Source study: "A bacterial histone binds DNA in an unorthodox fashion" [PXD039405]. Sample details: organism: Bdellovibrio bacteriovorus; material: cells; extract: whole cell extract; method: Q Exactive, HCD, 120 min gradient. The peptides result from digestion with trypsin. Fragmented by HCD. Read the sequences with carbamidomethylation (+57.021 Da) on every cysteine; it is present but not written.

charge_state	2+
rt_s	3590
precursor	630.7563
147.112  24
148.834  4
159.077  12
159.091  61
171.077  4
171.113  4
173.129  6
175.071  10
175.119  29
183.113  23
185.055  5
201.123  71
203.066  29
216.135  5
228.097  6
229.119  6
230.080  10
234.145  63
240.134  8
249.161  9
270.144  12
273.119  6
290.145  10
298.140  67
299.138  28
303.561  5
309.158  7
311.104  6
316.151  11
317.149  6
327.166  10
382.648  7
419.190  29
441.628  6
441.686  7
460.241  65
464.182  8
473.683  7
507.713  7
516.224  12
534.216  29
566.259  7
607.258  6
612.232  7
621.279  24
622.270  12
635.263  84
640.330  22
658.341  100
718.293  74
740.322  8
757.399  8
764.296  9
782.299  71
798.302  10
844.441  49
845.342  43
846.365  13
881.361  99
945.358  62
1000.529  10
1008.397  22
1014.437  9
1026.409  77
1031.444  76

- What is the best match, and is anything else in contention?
    DSLYM[Oxidation]TDEDR (99%)

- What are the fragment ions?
  175.071 (a2); 175.119 (y1); 185.055 (b2-18); 203.066 (b2); 273.119 (y2-17); 290.145 (y2); 298.140 (b3-18); 316.151 (b3); 382.648 (y6-18^2); 419.190 (y3); 464.182 (y7-18^2); 534.216 (y4); 635.263 (y5); 782.299 (y6); 881.361 (y7-64); 945.358 (y7)
Apparently also in the isolation window: ASTGVSVPTPSEK, charge 2, m/z 630.33; its peaks: 147.112 (y1); 159.077 (b2); 460.241 (y4); 658.341 (y6); 844.441 (y8); 1000.529 (y10)